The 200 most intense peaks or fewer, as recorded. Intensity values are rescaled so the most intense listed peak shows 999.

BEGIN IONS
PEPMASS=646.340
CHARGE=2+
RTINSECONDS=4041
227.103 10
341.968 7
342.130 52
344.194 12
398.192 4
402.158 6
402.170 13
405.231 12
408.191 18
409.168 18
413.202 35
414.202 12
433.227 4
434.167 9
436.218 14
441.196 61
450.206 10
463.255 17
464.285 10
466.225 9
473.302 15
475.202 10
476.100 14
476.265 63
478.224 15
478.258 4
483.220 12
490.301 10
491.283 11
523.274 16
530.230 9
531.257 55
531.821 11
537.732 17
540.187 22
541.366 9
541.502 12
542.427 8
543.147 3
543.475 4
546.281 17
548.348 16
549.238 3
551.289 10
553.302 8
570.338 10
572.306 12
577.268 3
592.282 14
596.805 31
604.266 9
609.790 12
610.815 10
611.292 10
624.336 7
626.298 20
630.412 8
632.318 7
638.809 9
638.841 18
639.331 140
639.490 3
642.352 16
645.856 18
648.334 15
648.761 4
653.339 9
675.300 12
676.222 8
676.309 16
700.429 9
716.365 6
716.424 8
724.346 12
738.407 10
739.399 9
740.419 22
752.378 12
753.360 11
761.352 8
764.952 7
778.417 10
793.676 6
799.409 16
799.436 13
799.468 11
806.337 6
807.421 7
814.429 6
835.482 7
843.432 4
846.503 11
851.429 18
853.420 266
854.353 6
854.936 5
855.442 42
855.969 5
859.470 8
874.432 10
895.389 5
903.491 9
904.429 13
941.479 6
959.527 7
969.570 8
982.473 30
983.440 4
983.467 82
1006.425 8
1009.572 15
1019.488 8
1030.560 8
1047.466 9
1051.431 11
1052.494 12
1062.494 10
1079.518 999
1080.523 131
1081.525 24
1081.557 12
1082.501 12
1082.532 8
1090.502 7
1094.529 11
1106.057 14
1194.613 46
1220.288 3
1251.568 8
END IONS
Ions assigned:
405.231 → y3
476.265 → y4
639.331 → y5
738.407 → y6
853.420 → y7
982.473 → y8
1079.518 → y9
596.805 → y10++
653.339 → b6
483.220 → y8-NH3++
1062.494 → y9-NH3
531.257 → y9-H2O++
227.103 → int(PE)
342.130 → int(PED)
441.196 → int(PEDV)
604.266 → int(PEDVY)
675.300 → int(PEDVYA)
1080.523 → y9 M+1
1081.525 → y9 M+2
1082.532 → y9 M+3
Peptide candidates:
#1 VLPEDVYAVMR (confidence 0.99)
Formula: C58H94N14O17S
Calculated monoisotopic mass: 1290.6642 Da
Matched intensity: 60%
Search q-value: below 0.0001
Order not shown by the fragments: V9-R11

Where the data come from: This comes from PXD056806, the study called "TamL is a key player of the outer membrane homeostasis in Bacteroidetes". Organism: Flavobacterium johnsoniae. Digestion was done with trypsin. The experiment used timsTOF Pro as its mass spectrometer.